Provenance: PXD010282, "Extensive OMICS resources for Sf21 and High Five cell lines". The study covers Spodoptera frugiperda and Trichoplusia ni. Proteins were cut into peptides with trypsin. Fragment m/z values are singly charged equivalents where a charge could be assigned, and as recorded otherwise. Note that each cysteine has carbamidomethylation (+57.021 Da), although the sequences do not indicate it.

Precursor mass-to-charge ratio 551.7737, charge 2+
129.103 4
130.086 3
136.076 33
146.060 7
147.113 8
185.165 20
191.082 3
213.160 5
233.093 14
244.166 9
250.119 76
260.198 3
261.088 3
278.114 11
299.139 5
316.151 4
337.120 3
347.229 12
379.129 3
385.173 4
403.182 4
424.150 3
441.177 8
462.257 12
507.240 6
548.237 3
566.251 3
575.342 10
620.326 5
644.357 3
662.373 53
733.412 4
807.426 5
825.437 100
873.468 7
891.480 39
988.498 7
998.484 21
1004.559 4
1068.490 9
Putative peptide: NYYSIDSIK
Certainty: 0.99
Molecular formula: C50H75N11O17
Precursor error: -1.3 ppm
Explained intensity: 67%
Cleavages seen: 8 of 8
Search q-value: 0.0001
Neutral mass: 1101.533 Da
Residues the ladder does not order: none
Fragment assignments: 147.113 = y1 | 260.198 = y2 | 347.229 = y3 | 462.257 = y4 | 575.342 = y5 | 662.373 = y6 | 825.437 = y7 | 988.498 = y8 | 278.114 = b2 | 441.177 = b3 | 129.103 = y1-H2O | 130.086 = y1-NH3 | 644.357 = y6-H2O | 807.426 = y7-H2O | 261.088 = b2-NH3 | 424.150 = b3-NH3 | 250.119 = a2 | 316.151 = SID internal | 403.182 = SIDS internal | 136.076 = imm Y